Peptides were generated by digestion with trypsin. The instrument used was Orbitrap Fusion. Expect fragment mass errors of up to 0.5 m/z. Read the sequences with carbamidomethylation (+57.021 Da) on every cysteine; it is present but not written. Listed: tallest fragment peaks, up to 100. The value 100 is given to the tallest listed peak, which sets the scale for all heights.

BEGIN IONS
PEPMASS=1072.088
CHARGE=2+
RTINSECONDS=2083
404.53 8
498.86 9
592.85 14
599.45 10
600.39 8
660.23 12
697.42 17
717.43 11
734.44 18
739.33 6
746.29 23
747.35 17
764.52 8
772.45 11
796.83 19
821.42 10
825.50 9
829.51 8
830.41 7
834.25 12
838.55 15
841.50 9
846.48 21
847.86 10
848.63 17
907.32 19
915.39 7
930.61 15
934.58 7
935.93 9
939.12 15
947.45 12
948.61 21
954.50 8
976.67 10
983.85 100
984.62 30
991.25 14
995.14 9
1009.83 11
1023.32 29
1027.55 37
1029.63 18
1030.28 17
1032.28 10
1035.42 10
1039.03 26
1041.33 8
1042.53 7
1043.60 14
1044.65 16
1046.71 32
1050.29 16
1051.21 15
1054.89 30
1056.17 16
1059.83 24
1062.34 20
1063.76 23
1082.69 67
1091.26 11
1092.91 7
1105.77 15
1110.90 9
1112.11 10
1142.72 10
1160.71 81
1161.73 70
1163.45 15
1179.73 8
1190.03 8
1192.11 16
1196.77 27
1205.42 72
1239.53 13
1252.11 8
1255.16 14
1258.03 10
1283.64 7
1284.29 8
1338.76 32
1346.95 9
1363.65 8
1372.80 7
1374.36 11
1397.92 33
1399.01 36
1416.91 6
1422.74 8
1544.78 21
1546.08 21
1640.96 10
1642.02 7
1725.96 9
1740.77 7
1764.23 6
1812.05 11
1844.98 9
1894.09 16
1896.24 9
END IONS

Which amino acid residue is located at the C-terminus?
Residue: lysine (K).

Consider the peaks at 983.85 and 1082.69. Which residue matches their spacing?
The gap amounts to 98.84; the matching residue is valine (V) at residue mass 99.07.

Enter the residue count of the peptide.
19 residues in total.

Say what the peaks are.
y3 +AWK (404.53); y7 (772.45); y9 +PN (983.85); y10 +V (1082.69); y13 +TTI (1397.92); y14 +F (1544.78); y15(2+) +H (841.50); y16 +Y (1844.98); b5 (599.45); b6 +F (746.29); b8 +TT (948.61); b10 +IV (1160.71); b15 (1640.96); b7-18 (829.51); b8-18 (930.61); b9-18 (1043.60); b9-17 (1044.65); b10-18 (1142.72); b10 isotope (1161.73); y13 isotope (1399.01); b15 isotope (1642.02)

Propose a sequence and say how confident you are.
IANYHFTTIVPNLGVVAWK (99%)

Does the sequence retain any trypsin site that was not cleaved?
Zero missed sites.